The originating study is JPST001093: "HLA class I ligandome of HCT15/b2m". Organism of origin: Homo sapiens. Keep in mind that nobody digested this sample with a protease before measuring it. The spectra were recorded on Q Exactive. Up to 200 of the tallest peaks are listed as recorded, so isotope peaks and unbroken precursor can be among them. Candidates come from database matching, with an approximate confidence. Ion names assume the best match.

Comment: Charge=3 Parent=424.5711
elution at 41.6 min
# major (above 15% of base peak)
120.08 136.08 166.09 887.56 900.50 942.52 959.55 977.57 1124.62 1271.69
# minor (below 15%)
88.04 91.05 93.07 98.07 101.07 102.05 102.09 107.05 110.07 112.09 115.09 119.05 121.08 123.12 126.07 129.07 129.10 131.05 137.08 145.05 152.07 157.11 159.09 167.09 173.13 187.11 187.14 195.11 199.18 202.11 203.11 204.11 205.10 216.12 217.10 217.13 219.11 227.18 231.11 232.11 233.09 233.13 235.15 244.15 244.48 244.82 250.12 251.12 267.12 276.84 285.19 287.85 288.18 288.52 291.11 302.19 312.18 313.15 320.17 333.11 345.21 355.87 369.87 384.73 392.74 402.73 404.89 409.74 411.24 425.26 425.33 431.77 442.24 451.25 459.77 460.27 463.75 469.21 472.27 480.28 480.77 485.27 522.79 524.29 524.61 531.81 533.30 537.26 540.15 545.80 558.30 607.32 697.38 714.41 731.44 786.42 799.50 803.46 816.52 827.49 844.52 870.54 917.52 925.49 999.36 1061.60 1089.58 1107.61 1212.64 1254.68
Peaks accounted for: y1 +F (166.09) | y2 +F (313.15) | y8²⁺ (558.30) | b2 +RY (320.17) | b5 +VRR (731.44) | b6 +L (844.52) | b7 +D (959.55) | b7²⁺ (480.28) | b5-NH3 (714.41) | b6-NH3 (827.49) | b7-NH3 (942.52) | b8-NH3 (1089.58) | a6 (816.52) | parent (1271.69) | D immonium (88.04) | R-NH3 immonium (112.09) | F immonium (120.08) | Y immonium (136.08) | F immonium 13C (121.08) | Y immonium 13C (137.08) | y1 13C (167.09)
Leading candidate: RYVRRLDFF (prob. 99%)
Modified residues: none; Monoisotopic mass: 1270.6935 Da; Intensity explained: 57%; Backbone bonds with an ion: 6 of 8; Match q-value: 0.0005; Observed mass: 1270.691 Da; Order taken from the database: V3-R5